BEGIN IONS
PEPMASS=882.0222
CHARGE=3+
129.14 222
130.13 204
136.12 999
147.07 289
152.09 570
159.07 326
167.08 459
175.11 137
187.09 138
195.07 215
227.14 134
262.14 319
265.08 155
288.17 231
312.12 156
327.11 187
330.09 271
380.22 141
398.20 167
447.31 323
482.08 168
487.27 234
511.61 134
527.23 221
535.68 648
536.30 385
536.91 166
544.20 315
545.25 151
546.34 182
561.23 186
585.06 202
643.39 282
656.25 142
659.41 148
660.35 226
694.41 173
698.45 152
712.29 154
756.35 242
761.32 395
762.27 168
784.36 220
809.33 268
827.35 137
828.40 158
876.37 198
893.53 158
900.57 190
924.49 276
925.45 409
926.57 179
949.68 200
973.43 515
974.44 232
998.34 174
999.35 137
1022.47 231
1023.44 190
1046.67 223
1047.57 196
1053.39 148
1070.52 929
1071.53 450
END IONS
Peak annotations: 147.07 (y1); 262.14 (y2); 330.09 (y5++); 159.07 (b2); 288.17 (b3); 998.34 (b9); 893.53 (b16++); 129.14 (y1-H2O); 561.23 (y5-H3PO4); 660.35 (y6-H3PO4); 761.32 (y7-H3PO4); 973.43 (y9-H3PO4); 1053.39 (y9-H2O); 1070.52 (y10-H3PO4); 949.68 (y17-H3PO4++ or y16++); 762.27 (y7-H3PO4 isotope); 999.35 (b9 isotope); 1071.53 (y10-H3PO4 isotope)
Rank 1: TGEPS[+79.9663]PPHDVLHEPPDTVS[+79.9663]DDDK [0.95]
Mods: phosphorylation on S5 and phosphorylation on S19 | Elemental formula: C105H160N28O48P2 | Calculated mass: 2643.0415 Da | Intensity explained: 32% | Species: Mus musculus | Neutral mass: 2643.045 Da | Order taken from the database: T1-G2, P4-D9, V10-D16, T17-V18, S19-D21

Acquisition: Source organism: Mus musculus. MS/MS acquired on Orbitrap Fusion Lumos. The fragment scans are low resolution (about ±0.5 m/z).